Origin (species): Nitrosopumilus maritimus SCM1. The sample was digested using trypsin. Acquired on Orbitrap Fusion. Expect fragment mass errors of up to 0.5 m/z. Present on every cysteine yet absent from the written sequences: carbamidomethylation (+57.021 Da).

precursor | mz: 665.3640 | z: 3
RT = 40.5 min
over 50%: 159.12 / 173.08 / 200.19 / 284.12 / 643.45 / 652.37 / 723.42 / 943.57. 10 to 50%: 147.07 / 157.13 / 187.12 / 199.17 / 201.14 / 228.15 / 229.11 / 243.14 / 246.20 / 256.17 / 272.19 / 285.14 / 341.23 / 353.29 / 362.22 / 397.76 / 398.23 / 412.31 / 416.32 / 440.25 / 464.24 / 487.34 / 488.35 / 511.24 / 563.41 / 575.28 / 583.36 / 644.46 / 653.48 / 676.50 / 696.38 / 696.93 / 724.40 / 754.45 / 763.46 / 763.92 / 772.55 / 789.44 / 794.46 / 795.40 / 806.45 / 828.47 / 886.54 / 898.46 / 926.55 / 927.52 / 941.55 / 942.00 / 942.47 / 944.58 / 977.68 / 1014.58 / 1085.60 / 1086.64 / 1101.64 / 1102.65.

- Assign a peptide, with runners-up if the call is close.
  SVPWPTGLAAAGNEGVAGIVK (99%)

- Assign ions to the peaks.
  {"147.07": "y1+", "159.12": "imm W", "187.12": "b2+", "228.15": "y2-H2O+", "246.20": "y2+", "256.17": "a3+", "284.12": "b3+", "341.23": "y3-H2O+", "398.23": "y4-H2O+", "416.32": "y4+", "487.34": "y5+", "643.45": "y7+", "644.46": "y7+ iso1", "676.50": "b14++", "772.55": "y8+", "886.54": "y9+", "943.57": "y10+", "944.58": "y10+ iso1", "1014.58": "y11+", "1085.60": "y12+"}

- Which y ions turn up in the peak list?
  y1, y2, y4, y5, y7, y8, y9, y10, y11 and y12.

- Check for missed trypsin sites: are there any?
  It has none.

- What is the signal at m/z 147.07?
  The peak at m/z 147.07 belongs to y1+, i.e. the last residue (K), charge 1+.

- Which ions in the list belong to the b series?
  b2, b3 and b14.